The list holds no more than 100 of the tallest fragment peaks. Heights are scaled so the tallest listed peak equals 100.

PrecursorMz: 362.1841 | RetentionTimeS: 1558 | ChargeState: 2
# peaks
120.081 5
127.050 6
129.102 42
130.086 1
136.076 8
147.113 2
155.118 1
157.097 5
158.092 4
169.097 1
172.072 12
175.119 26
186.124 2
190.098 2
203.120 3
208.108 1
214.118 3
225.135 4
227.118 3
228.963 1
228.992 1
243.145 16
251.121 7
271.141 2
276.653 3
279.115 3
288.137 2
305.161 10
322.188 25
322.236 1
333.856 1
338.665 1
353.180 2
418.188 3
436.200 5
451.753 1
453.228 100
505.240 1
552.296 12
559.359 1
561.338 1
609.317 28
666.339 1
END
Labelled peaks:
mz,ion
175.119,y1 +R
322.188,y2 +F
453.228,y3 +M
552.296,y4 +V
276.653,y4 2+
609.317,y5 +G
305.161,y5 2+
666.339,y6 +G
172.072,b3 +GGG
271.141,b4 +V
158.092,y1-NH3
436.200,y3-NH3
243.145,a4
353.180,precursor-H2O 2+
129.102,internal-GV-CO
157.097,internal-GV
214.118,internal-GGV
251.121,internal-MF-CO
279.115,internal-MF
288.137,internal-GVM
120.081,F immonium
Top candidate: GGGVMFR (very high)
Mods: none
Molecular formula: C31H50N10O8S
Share of listed intensity explained: 87%
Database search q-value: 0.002
Neutral mass: 722.354 Da
Order not fixed by the main ion series: none

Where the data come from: Recorded for this sample: organism: Metallosphaera javensis; material: whole cells; treatment: none (host monoculture). Protein cleavage by trypsin. How were the spectra acquired? On Orbitrap Exploris 480, using HCD.